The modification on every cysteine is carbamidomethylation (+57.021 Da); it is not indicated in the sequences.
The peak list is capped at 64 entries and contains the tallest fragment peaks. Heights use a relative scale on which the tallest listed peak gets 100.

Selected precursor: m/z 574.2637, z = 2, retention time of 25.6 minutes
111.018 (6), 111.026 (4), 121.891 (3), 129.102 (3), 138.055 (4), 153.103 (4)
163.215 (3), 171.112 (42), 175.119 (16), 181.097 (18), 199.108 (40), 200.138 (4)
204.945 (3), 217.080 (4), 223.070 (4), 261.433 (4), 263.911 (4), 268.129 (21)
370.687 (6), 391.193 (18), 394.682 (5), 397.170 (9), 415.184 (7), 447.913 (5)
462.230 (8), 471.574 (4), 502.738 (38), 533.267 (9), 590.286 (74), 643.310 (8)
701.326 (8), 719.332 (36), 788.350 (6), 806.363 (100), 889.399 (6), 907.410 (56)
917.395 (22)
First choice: [Acetyl]-TPTSEGAASER 0.99
Modified residues: acetylation on the N-terminus | Elemental formula: C45H74N14O21 | Bonds covered: 9 of 10 | Protein: Transmembrane protein 171 (TMEM171, Q8WVE6) | Location: 263-273 | Observed mass: 1146.513 Da | Order not fixed by the main ion series: S9-E10
Fragment assignments:
int PT-28: 171.112
y1: 175.119
int PT-18: 181.097
int PT: 199.108
int SE: 217.080
y3: 391.193
y8-18(2+): 394.682
int PTSE: 415.184
y4: 462.230
y10(2+): 502.738
y5: 533.267
y6: 590.286
y7-18: 701.326
y7: 719.332
y8-18: 788.350
y8: 806.363
y9-18: 889.399
y9: 907.410

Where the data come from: Taxon: Homo sapiens. Enzyme used for proteolysis: trypsin. Dissociation method: HCD.